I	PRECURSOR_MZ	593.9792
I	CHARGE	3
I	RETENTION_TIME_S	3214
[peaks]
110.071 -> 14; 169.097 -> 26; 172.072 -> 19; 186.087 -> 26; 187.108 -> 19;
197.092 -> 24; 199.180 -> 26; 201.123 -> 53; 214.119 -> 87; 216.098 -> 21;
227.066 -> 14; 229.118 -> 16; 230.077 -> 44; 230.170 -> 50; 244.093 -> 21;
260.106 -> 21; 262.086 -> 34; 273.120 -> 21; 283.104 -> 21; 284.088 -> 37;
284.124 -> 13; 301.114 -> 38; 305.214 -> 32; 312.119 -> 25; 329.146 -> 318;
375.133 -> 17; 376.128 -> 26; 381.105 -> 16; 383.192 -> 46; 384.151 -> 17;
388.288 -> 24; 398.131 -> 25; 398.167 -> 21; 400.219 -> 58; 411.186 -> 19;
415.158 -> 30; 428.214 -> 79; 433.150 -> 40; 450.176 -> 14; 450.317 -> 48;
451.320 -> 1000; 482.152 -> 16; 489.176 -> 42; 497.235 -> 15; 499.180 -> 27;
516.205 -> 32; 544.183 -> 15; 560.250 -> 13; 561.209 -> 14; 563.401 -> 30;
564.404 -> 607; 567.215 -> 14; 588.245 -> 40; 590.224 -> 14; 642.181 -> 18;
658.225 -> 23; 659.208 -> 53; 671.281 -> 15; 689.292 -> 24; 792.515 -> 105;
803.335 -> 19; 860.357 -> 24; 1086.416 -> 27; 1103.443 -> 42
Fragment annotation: 172.072 int. NG, 186.087 int. GQ, 197.092 b2-NH3, 201.123 int. DL-CO, 214.119 b2, 216.098 int. TN, 229.118 int. DL, 230.077 int. ND, 244.093 int. QD, 260.106 int. VC[Carbamidomethyl], 262.086 int. C[Carbamidomethyl]T, 273.120 int. TNG, 301.114 int. GQD, 305.214 whole tag, 312.119 b3-NH3, 329.146 b3, 375.133 int. DVC[Carbamidomethyl], 376.128 int. C[Carbamidomethyl]TN, 400.219 a4, 411.186 b4-NH3, 415.158 int. NGQD, 428.214 b4, 433.150 int. C[Carbamidomethyl]TNG, 451.320 y1, 489.176 int. NDVC[Carbamidomethyl], 560.250 a5, 564.404 y2, 588.245 b5, 671.281 b6-H2O, 689.292 b6, 792.515 y4, 803.335 b7, 860.357 b8, 1086.416 b10-NH3, 1103.443 b10
Proposed sequence: VNDVC[Carbamidomethyl]TNGQDLIK[TMTpro]
Estimated confidence: 99%
Modifications: carbamidomethylation on C5 and a TMTpro tag on K13 | Mass error: +0.0 ppm | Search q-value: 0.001 | Observed mass: 1778.916 Da

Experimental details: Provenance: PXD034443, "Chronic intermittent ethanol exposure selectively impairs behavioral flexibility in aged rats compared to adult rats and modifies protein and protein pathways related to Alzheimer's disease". Species sampled: Rattus norvegicus. Experimental condition: material: hippocampus; time: young adult (8 weeks old at start); tmt mix: ethanol gavage and water gavage rats; fraction: 12. Protease: trypsin. Data acquired on Q Exactive HF.